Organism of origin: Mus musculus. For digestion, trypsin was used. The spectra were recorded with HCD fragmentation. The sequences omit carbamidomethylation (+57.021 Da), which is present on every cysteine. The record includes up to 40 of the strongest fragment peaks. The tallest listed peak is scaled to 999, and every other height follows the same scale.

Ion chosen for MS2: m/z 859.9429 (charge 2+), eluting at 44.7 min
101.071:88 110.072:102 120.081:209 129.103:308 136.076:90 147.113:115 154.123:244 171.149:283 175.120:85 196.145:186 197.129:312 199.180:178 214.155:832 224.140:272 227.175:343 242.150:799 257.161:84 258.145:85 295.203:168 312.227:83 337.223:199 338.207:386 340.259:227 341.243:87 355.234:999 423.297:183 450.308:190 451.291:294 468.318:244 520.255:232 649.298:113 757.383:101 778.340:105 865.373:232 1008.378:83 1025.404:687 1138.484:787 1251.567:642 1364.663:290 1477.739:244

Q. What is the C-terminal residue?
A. It is lysine (K).

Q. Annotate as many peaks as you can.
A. 147.113 -> y(1), 520.255 -> y(4), 649.298 -> y(5), 778.340 -> y(6), 865.373 -> y(7), 1025.404 -> y(8), 1138.484 -> y(9), 1251.567 -> y(10), 1364.663 -> y(11), 1477.739 -> y(12), 242.150 -> b(2), 355.234 -> b(3), 468.318 -> b(4), 129.103 -> y(1)-H2O, 257.161 -> y(2)-H2O, 258.145 -> y(2)-NH3, 1008.378 -> y(8)-NH3, 224.140 -> b(2)-H2O, 337.223 -> b(3)-H2O, 338.207 -> b(3)-NH3, 450.308 -> b(4)-H2O, 451.291 -> b(4)-NH3, 101.071 -> a(1), 214.155 -> a(2), 199.180 -> LL-CO internal, 227.175 -> LL internal, 340.259 -> LLL internal

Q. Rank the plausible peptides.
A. QLLLLLCSEENMQK, 99%

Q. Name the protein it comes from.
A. Leucine-rich PPR motif-containing protein, mitochondrial (Lrpprc, Q6PB66), residues 683 to 696.

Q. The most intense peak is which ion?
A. m/z 355.234 = b(3); the first 3 residues (QLL), charge 1+.

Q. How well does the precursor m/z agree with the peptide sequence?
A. theoretical_mz=859.9444; error=-1.8 ppm.